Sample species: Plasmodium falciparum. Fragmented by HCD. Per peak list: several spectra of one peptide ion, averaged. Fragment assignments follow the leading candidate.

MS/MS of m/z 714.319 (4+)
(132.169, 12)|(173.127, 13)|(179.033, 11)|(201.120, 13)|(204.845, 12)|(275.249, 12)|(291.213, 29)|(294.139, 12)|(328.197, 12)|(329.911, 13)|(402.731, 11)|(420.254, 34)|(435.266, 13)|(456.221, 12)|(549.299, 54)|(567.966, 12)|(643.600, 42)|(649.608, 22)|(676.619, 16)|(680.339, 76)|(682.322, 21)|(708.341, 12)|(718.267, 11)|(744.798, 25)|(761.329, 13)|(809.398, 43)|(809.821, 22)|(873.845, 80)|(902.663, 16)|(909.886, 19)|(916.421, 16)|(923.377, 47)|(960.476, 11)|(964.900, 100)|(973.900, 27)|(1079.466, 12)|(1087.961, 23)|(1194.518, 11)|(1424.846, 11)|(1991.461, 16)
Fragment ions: internal VT-CO (173.127), internal VT (201.120), y1 (291.213), y2 (420.254), y3 (549.299), y4 (680.339), b10++ (744.798), b12++ (873.845), b13++ (923.377), b14-H2O++ (964.900), b14++ (973.900), b16++ (1087.961)
Top hit: (itraq4)-NSDK(itraq4)S(ph)ETNDEEEVTVEMEEK(itraq4) (35%); (itraq4)-NS(ph)DK(itraq4)SETNDEEEVTVEMEEK(itraq4) (35%); (itraq4)-NSDK(itraq4)SET(ph)NDEEEVTVEMEEK(itraq4) (20%)